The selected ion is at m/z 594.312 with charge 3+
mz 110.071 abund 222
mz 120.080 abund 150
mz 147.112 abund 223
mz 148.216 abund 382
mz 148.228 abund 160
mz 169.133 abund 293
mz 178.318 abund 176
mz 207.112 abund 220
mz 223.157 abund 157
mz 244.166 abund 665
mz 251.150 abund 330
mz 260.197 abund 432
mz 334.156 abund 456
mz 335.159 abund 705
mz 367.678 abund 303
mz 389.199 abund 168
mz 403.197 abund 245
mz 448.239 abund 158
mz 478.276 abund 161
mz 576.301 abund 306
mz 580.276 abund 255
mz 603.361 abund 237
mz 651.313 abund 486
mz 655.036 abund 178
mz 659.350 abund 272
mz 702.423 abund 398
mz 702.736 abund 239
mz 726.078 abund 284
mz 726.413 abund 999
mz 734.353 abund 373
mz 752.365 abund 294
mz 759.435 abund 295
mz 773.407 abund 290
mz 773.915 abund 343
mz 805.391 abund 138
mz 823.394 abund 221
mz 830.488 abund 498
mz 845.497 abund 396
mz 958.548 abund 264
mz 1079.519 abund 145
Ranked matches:
1. HVDDLATAQQVM(+15.99)VLPK (confidence 99%)
PTMs: oxidation on M12; Molecular formula: C77H129N21O25S; Theoretical neutral mass: 1779.9189 Da; Matched intensity: 43%; Bond coverage: 9 of 15; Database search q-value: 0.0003; Neutral mass: 1779.914 Da; Residues the ladder does not order: H1-L5, M12-L14
Peak annotations:
mz 110.071 abund 222 "immonium H"
mz 120.080 abund 150 "?"
mz 147.112 abund 223 "y1"
mz 148.216 abund 382 "?"
mz 148.228 abund 160 "?"
mz 169.133 abund 293 "?"
mz 178.318 abund 176 "?"
mz 207.112 abund 220 "?"
mz 223.157 abund 157 "?"
mz 244.166 abund 665 "y2"
mz 251.150 abund 330 "?"
mz 260.197 abund 432 "?"
mz 334.156 abund 456 "b3-H2O"
mz 335.159 abund 705 "?"
mz 367.678 abund 303 "b7-H2O++"
mz 389.199 abund 168 "?"
mz 403.197 abund 245 "b8-H2O++"
mz 448.239 abund 158 "?"
mz 478.276 abund 161 "?"
mz 576.301 abund 306 "?"
mz 580.276 abund 255 "b5"
mz 603.361 abund 237 "y5"
mz 651.313 abund 486 "b6"
mz 655.036 abund 178 "?"
mz 659.350 abund 272 "?"
mz 702.423 abund 398 "y6"
mz 702.736 abund 239 "?"
mz 726.078 abund 284 "?"
mz 726.413 abund 999 "?"
mz 734.353 abund 373 "b7-H2O"
mz 752.365 abund 294 "b7"
mz 759.435 abund 295 "?"
mz 773.407 abund 290 "?"
mz 773.915 abund 343 "?"
mz 805.391 abund 138 "b8-H2O"
mz 823.394 abund 221 "b8"
mz 830.488 abund 498 "y7"
mz 845.497 abund 396 "?"
mz 958.548 abund 264 "y8"
mz 1079.519 abund 145 "b10"

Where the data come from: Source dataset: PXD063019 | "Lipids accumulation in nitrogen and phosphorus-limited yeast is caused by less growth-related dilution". Species listed for the study: Yarrowia lipolytica and Rhodotorula toruloides. Experimental condition: strain: IFO0880; material: cells; method: label-free data-dependent acquisition, Orbitrap Fusion Lumos. Enzyme: trypsin. Fragmentation = HCD.